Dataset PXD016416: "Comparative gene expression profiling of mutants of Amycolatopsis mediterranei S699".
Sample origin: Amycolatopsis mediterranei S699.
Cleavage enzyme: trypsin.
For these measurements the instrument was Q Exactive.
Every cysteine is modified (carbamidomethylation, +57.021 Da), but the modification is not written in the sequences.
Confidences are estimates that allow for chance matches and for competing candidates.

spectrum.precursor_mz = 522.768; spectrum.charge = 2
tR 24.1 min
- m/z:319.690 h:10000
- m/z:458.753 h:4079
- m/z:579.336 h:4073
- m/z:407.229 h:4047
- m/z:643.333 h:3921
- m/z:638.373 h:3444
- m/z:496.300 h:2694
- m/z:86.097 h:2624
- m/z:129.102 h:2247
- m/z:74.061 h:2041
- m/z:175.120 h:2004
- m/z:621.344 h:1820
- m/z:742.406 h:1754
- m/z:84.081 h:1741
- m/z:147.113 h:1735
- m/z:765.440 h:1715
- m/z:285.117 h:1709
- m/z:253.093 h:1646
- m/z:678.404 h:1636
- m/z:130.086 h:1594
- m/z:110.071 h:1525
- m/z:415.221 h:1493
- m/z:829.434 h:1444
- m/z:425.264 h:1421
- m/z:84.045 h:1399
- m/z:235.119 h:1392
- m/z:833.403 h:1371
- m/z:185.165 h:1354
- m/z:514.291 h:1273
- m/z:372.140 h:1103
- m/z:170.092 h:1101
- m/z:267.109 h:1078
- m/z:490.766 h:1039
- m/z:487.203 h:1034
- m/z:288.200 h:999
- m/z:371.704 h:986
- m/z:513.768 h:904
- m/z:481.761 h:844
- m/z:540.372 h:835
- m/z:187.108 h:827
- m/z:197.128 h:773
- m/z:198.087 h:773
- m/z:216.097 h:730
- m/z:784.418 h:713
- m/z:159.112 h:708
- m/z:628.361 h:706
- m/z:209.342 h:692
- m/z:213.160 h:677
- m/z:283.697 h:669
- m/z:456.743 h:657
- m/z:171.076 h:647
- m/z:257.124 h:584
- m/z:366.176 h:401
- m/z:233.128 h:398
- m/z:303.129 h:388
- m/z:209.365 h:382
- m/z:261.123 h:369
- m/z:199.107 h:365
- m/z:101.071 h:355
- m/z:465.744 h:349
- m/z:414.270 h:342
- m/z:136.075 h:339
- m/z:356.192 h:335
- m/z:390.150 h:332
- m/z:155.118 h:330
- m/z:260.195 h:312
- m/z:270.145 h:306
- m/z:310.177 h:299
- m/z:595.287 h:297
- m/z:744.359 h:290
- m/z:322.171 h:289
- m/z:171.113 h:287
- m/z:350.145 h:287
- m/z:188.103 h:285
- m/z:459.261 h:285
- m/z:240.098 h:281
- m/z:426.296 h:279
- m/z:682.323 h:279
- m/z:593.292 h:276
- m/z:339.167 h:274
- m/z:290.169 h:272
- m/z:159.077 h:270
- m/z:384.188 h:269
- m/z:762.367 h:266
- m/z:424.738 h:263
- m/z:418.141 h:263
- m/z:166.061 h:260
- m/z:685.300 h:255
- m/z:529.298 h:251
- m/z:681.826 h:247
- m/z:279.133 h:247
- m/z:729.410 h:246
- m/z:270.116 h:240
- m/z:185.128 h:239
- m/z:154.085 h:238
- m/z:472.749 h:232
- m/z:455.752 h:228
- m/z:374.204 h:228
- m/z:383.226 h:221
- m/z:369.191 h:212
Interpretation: GGTSVM[Oxidation]AHLR
Confidence: very high
Alternative assignments: none in contention
Formula: C42H73N15O14S; Backbone bonds with an ion: 8 of 9; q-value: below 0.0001; Observed mass: 1043.521 Da; Residues the ladder does not order: none
Assignments: {"y1": 175.120, "y2": 288.200, "y3": 425.264, "y4": 496.300, "y5": 643.333, "y5++": 322.171, "y6": 742.406, "y6++": 371.704, "y7": 829.434, "y7++": 415.221, "y8++": 465.744, "b3": 216.097, "b4": 303.129, "y5-CH4SO": 579.336, "y5-CH4SO++": 290.169, "y6-CH4SO": 678.404, "y7-CH4SO": 765.440, "y8-H2O++": 456.743, "b3-H2O": 198.087, "b4-H2O": 285.117, "b5-H2O": 384.188, "a3": 188.103, "prec-CH4SO++": 490.766, "immonium T": 74.061, "immonium L/I": 86.097, "immonium H": 110.071}